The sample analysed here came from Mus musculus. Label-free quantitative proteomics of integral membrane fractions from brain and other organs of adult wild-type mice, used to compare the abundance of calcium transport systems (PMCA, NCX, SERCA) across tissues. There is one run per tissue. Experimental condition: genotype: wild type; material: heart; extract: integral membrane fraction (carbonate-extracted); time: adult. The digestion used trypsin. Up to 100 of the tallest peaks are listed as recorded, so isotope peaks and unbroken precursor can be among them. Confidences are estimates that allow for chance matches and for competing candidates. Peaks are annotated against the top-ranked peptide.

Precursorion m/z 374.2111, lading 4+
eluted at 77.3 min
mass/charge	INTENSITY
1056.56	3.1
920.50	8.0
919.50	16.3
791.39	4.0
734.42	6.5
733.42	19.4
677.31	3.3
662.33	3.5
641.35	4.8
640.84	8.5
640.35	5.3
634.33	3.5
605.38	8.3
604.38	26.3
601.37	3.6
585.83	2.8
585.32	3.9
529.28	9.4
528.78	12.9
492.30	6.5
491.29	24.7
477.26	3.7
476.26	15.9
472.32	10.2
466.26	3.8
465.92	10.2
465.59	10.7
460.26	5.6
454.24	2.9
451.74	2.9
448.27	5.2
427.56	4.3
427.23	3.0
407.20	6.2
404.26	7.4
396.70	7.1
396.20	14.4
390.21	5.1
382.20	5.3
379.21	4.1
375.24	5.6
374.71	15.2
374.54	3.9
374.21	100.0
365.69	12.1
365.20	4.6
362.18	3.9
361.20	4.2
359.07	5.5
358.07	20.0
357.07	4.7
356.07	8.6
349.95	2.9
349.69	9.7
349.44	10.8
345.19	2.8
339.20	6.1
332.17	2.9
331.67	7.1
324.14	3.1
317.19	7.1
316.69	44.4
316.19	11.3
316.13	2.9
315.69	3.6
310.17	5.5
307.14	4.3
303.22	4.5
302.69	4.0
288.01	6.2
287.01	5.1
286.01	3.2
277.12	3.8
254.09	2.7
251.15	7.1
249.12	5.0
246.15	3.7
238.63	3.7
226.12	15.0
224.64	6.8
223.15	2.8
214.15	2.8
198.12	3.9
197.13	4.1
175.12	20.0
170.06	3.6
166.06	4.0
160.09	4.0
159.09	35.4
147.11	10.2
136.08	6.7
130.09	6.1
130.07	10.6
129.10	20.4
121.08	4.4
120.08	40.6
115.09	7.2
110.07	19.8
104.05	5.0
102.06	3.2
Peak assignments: y1 = 175.12; y2 = 303.22; y3 = 404.26; y4 = 491.29; y5 = 604.38; y5 2+ = 302.69; y6 = 733.42; y7 = 919.50; y7 2+ = 460.26; y8 = 1056.56; y8 2+ = 528.78; y9 2+ = 585.32; y11 3+ = 465.59; y11 4+ = 349.44; b2 = 197.13; y7-NH3 2+ = 451.74; y10-H2O 2+ = 640.35; y10-NH3 2+ = 640.84; internal PQI = 339.20; internal QIH = 379.21; internal PQIH = 476.26; internal PQIHWE = 791.39; E immonium = 102.06; H immonium = 110.07; W immonium = 159.09; W immonium iso1 = 160.09; y11 4+ iso1 = 349.69; y11 4+ iso2 = 349.95; y11 3+ iso1 = 465.92; y11 3+ iso2 = 466.26; internal PQIH iso1 = 477.26; y4 iso1 = 492.30; y8 2+ iso1 = 529.28; y9 2+ iso1 = 585.83; y5 iso1 = 605.38; y10-NH3 2+ iso1 = 641.35; y6 iso1 = 734.42; y7 iso1 = 920.50
Assignment: VPQIHWELSTKR
Probability correct: 0.99
Other candidates: none
Mods: none
Formula: C68H108N20O18
Precursor error: +0.2 ppm
Intensity explained: 39%
Cleavages seen: 11 of 11
Source protein: AarF domain-containing protein kinase 1 (Adck1, Q9D0L4)
Location: 248-259
Observed mass: 1492.815 Da
Order taken from the database: none